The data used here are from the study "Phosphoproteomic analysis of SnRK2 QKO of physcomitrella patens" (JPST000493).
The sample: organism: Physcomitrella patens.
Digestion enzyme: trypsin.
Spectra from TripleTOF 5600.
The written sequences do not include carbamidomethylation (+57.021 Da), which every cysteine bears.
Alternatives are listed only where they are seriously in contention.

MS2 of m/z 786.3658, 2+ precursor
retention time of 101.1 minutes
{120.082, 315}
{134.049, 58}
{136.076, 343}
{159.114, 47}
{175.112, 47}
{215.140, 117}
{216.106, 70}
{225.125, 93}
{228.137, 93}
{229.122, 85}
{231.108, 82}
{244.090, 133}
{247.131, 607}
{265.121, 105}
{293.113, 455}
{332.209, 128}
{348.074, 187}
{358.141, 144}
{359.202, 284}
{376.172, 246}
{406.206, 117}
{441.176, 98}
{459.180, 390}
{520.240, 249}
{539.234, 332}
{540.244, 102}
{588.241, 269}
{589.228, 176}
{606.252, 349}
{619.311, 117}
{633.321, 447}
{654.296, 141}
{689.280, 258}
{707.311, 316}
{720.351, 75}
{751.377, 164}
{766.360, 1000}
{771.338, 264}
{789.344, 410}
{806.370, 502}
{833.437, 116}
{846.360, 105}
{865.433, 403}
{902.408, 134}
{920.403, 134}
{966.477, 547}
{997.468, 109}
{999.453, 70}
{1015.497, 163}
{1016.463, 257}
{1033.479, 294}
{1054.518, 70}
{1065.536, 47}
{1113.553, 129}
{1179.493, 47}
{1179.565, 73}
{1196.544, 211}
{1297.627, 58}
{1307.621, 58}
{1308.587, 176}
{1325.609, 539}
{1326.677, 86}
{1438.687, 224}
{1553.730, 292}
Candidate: NENTFTVGGLYELD
ID confidence: secure
Chemical formula: C69H102N16O26
Monoisotopic mass: 1570.7151 Da
Share of listed intensity explained: 71%
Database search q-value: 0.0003
Residues the ladder does not order: N1-E2
Peak annotations: y7 766.36, y2 247.13, y9 966.48, b12 1325.61, b7 806.37, int. YE 293.11, b7-NH3 789.34, y8 865.43, b4 459.18, b5 606.25, imm Y 136.08, y4 539.23, b6 707.31, imm F 120.08, b10 1033.48, b5-H2O 588.24, b6-H2O 689.28, b10-NH3 1016.46, y3 376.17, b13 1438.69, b11 1196.54, b5-NH3 589.23, b12-NH3 1308.59, b10-H2O 1015.50, b3 358.14, b9-H2O 902.41, b9 920.40, b2 244.09, y10 1113.55, b8-NH3 846.36, b4-H2O 441.18, int. GGL 228.14, y2-H2O 229.12